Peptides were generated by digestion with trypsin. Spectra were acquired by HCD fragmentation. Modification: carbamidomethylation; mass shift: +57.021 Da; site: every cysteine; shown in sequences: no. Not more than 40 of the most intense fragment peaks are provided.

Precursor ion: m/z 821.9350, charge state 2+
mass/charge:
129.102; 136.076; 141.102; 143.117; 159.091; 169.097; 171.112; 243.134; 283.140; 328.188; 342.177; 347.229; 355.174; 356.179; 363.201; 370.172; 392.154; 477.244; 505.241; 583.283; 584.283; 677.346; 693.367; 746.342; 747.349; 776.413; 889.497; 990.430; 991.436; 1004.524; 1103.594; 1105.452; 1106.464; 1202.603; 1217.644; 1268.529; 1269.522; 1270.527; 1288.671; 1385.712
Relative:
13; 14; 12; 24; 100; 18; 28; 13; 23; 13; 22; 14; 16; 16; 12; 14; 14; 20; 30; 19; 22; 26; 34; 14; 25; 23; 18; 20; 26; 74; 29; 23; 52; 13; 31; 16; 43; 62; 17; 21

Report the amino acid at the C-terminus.
Lysine, i.e. K.

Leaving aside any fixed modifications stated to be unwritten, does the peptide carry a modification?
No, none.

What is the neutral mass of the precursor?
1641.855 Da, from (m/z − 1.00728) × 2.

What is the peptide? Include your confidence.
AVSPANVDLVNSESLK - very high, 99%

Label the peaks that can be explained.
347.229 [y3], 677.346 [y6], 776.413 [y7], 889.497 [y8], 1004.524 [y9], 1103.594 [y10], 1217.644 [y11], 1288.671 [y12], 1385.712 [y13], 693.367 [y13(2+)], 171.112 [b2], 129.102 [y1-H2O], 143.117 [a2], 283.140 [int(PAN)], 328.188 [int(VDL)], 370.172 [int(SPAN)]

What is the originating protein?
dynamin GTPase (DNM1, A0A1D8PKC9, Candida albicans), residues 220 to 235.

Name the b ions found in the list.
b2.

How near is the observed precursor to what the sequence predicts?
We calculate m/z 821.9360, so the error is -1.2 ppm.

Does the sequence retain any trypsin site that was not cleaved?
No, none.